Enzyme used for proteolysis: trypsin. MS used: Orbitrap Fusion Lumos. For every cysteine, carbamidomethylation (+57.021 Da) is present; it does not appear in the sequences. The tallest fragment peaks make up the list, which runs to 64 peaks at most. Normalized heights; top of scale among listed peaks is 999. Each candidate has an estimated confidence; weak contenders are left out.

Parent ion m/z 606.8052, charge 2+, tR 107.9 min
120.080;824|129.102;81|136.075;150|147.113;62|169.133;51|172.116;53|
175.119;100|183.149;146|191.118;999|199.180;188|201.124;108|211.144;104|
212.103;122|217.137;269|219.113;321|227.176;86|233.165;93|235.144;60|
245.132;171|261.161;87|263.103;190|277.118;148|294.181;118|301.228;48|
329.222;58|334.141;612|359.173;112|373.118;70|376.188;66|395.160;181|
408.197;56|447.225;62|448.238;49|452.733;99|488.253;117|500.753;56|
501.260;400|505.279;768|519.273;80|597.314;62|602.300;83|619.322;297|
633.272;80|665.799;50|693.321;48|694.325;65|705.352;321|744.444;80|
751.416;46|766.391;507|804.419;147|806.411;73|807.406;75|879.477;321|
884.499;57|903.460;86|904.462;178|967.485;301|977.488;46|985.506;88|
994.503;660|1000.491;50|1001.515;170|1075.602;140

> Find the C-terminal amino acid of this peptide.
Lysine, written K.

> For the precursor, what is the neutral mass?
Multiplying (m/z − 1.00728) by 2 gives a neutral mass of 1211.596 Da.

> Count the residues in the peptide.
It has 10 residues.

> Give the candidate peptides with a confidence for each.
AFDLFNPNFK
Conf.: 99%

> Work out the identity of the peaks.
147.11 (y1); 294.18 (y2); 505.28 (y4); 619.32 (y5); 766.39 (y6); 879.48 (y7); 994.50 (y8); 219.11 (b2); 334.14 (b3); 447.23 (b4); 129.10 (y1-H2O); 488.25 (y4-NH3); 602.30 (y5-NH3); 191.12 (a2); 212.10 (NP internal); 233.17 (LF-CO internal); 261.16 (LF internal); 263.10 (FD internal); 359.17 (FNP internal); 376.19 (FDL internal); 120.08 (immonium F)
Likely co-fragmented peptide: MLYVWALCR (2+), giving 175.12 (y1); 245.13 (b2); 408.20 (b3); 448.24 (y3); 519.27 (y4); 705.35 (y5); 804.42 (y6); 967.49 (y7)